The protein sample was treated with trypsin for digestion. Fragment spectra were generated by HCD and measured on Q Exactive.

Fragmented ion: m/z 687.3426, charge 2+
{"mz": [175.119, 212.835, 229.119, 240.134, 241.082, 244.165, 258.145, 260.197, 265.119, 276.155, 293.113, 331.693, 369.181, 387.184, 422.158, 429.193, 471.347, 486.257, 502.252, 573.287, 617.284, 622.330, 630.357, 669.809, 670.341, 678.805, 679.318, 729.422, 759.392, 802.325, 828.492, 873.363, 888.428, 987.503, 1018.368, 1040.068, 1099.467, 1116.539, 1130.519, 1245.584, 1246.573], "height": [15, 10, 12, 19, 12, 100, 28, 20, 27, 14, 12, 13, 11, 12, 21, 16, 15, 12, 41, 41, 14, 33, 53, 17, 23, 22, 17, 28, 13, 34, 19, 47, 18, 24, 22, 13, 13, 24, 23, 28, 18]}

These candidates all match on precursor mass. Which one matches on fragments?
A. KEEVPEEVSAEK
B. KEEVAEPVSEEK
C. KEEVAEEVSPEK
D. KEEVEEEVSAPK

D. Matching b and y ions: 8 for A, 8 for B, 8 for C and 10 for D.

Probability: 99%
Peak annotations:
244.165: y2
1245.584: y11
258.145: b2
987.503: y9
1116.539: y10
1130.519: b10
240.134: b2-H2O
888.428: y8
759.392: y7
486.257: b4
387.184: b3
369.181: b3-H2O